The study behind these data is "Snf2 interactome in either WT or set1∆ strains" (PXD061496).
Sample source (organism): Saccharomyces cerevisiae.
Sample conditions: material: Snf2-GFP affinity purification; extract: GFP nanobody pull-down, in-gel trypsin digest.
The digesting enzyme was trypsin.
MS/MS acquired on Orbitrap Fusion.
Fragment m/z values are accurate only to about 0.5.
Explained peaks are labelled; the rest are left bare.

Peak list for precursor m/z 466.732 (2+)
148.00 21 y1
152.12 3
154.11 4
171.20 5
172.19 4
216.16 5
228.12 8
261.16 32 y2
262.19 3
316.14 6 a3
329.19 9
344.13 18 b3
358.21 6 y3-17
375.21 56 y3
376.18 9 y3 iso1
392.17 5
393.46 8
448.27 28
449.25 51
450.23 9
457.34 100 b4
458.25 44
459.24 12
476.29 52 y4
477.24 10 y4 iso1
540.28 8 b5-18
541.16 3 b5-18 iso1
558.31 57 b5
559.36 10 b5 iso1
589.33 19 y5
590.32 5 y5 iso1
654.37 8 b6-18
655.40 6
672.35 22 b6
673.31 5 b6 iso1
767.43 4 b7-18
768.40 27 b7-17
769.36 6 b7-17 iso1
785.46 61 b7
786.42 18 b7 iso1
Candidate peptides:
#1 N[Deamidated]DILTNLE (prob. 0.95)
Elemental formula: C39H65N9O17
Calculated mass: 931.4498 Da
Matched intensity: 73%
Protein match: SWI/SNF chromatin-remodeling complex subunit SWI1 (SWI1, P09547)
Protein positions: 1307-1314